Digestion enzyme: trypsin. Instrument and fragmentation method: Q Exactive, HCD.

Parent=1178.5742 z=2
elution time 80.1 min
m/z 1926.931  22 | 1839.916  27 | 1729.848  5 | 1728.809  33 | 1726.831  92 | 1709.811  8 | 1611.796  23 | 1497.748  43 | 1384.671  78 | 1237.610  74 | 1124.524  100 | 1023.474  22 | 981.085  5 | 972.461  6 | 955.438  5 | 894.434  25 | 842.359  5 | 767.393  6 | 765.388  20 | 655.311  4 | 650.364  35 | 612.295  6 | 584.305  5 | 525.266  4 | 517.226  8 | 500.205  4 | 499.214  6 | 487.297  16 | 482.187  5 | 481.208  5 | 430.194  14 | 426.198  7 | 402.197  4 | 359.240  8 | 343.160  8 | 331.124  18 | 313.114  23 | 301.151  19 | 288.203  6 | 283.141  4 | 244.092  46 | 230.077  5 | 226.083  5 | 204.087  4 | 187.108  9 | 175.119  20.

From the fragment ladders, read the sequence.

The uncharged mass of the precursor at m/z 1178.5742 (2+) is 2355.134 Da.

Here is the y series, read from the C-terminus and starting from water plus a proton (19.018):
y1 175.119: +156.101 = R
y2 288.203: +113.084 = L/I
y3 359.240: +71.037 = A
y4 487.297: +128.057 = Q
y5 650.364: +163.067 = Y
y6 765.388: +115.024 = D
y7 894.434: +129.046 = E
y8 1023.474: +129.040 = E
y9 1124.524: +101.050 = T
y10 1237.610: +113.086 = L/I
y11 1384.671: +147.061 = F
y12 1497.748: +113.077 = L/I
y13 1611.796: +114.048 = N
y14 1726.831: +115.035 = maybe D
y15 1839.916: +113.085 = L/I
y16 1926.931: +87.015 = S
Beyond the last y ion, up to the whole peptide (MH+): 429.21 = an open gap

Series: b; read from: N-terminus; start: a proton (1.007):
b2 187.108: +186.101 = maybe S + V; order not shown
b3 301.151: +114.043 = N
b4 430.194: +129.043 = E
b5 517.226: +87.032 = S
b? 972.461: +455.235 = an open gap

So far the sequence reads [186.101]NESL[115.035]NLFLTEEDYQALR, with masses in place of the unread parts. L stands for leucine or isoleucine, which have the same mass.

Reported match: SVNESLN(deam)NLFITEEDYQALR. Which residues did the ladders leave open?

The gap of 186.101 is SV, calculated 186.100.
The gap of 115.035 is N(deam), calculated 115.027.
Calculated mass 2355.123 Da; observed 2355.134 Da.

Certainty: firm
Peak assignments: [(175.119, "y1"), (187.108, "b2"), (226.083, "int. NE-H2O"), (230.077, "int. N(deam)N"), (244.092, "int. NE"), (283.141, "b3-H2O"), (288.203, "y2"), (301.151, "b3"), (313.114, "int. NES-H2O"), (331.124, "int. NES"), (343.160, "int. VNE"), (359.240, "y3"), (402.197, "a4"), (430.194, "b4"), (487.297, "y4"), (499.214, "b5-H2O"), (517.226, "b5"), (612.295, "b6-H2O"), (650.364, "y5"), (765.388, "y6"), (842.359, "b8-NH3"), (894.434, "y7"), (955.438, "b9-NH3"), (972.461, "b9"), (1023.474, "y8"), (1124.524, "y9"), (1237.610, "y10"), (1384.671, "y11"), (1497.748, "y12"), (1611.796, "y13"), (1709.811, "y14-NH3"), (1726.831, "y14"), (1839.916, "y15"), (1926.931, "y16")]